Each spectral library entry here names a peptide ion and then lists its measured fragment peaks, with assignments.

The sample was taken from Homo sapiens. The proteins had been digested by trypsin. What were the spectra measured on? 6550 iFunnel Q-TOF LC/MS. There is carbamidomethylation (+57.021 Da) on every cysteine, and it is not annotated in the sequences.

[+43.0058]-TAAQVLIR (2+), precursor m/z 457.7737
117.065 14 a1+
127.049 18
129.101 13
143.080 55
145.060 18 b1+
173.090 24
173.129 41
175.117 38 y1+
184.104 17
198.085 57 b2-H2O+
201.101 12
201.122 35
201.146 27
215.137 14
216.096 31 b2+
226.113 11
237.089 10
239.174 11
244.129 17
251.150 14
263.135 11
273.072 13
287.134 42 b3+
288.203 30 y2+
305.703 20
319.170 15
327.120 11
341.709 17 y6-NH3++
344.156 11
357.218 100
378.224 17
386.729 69
401.283 50 y3+
401.357 20
407.237 14
408.126 13
415.189 17 b4+
427.178 11
429.241 22
434.650 19
436.769 13
443.210 16
446.932 18
448.769 11 p-H2O++
449.292 19
500.352 60 y4+
501.158 10
514.254 12 b5+
523.286 11
533.235 10
540.272 18
551.343 9
555.747 13
586.316 11
590.782 10
617.375 13
627.338 11 b6+
628.410 53 y5+
699.445 48 y6+
703.327 10
713.426 24
740.259 12
770.491 15 y7+
772.452 17
Confidence in the match: 0.90

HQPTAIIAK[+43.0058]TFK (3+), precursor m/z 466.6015
157.135 15
173.089 15 b3-H2O++
185.129 28 int(AI)
191.115 10
213.159 13
248.105 11
266.124 50 b2+
273.134 9
294.178 18 y2+
296.102 11
297.686 23
307.145 13
310.677 33 y5-NH3++
319.691 13
323.081 8
324.680 42 b6++
341.262 9
354.224 21
357.194 12
379.204 14
395.225 10 y3+
409.667 13
434.784 12
436.154 9
436.239 14
440.214 7
446.212 11 b4-H2O+
446.869 7
450.243 10
452.269 14
457.708 9
479.839 14
491.231 11
517.261 16 b5-H2O+
535.261 100 b5+
551.235 12
559.312 10
566.332 34 y4+
569.300 8
593.335 11
603.795 19
607.321 10
620.357 25
630.327 7 b6-H2O+
635.377 8
637.363 65 y5+
648.346 55 b6+
649.284 7
649.341 15
650.356 12
673.313 9
679.372 8
720.395 9
732.431 7 y6-H2O+
734.417 10
734.451 9
750.449 65 y6+
750.498 9
762.441 7
821.524 8
849.490 9
929.552 7
1008.442 13
1049.021 8
Confidence in the match: 0.90